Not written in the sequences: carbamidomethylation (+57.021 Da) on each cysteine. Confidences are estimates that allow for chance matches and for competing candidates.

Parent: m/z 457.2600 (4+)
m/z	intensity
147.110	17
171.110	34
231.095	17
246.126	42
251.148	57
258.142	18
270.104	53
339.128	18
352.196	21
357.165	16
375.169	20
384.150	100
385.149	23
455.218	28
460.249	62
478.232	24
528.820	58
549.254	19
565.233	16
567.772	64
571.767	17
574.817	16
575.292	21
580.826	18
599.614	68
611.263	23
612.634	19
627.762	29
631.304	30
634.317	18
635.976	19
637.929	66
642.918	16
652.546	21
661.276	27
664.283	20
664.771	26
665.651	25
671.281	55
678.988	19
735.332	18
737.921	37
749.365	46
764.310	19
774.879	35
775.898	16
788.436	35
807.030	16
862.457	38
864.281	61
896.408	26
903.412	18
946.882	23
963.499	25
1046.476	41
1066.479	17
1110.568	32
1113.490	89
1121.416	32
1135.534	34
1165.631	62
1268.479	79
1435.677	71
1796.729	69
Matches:
1. LHTPIVPGHEVSGIIEK (confidence 60%)
2. other (confidence 40%)
Neutral mass: 1825.011 Da
Marked peaks: y1 147.110, b2 251.148, y2-H2O 258.142, b3 352.196, y14 2+ 737.921, y15 2+ 788.436, y11 1165.631

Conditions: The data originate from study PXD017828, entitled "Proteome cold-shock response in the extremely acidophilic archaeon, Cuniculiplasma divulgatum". Taxonomy: Cuniculiplasma divulgatum. The study asks how the acidophilic archaeon Cuniculiplasma divulgatum responds to a short cold shock. Triplicate exponential cultures grown at 37 °C were split; one half was placed at 0 °C for 3 h while the other half stayed at 37 °C, and intracellular proteomes were compared by label-free quantification. Experimental condition: strain: S5 (JCM 30642T); material: cells; medium: modified DSMZ medium 88. enzyme=trypsin.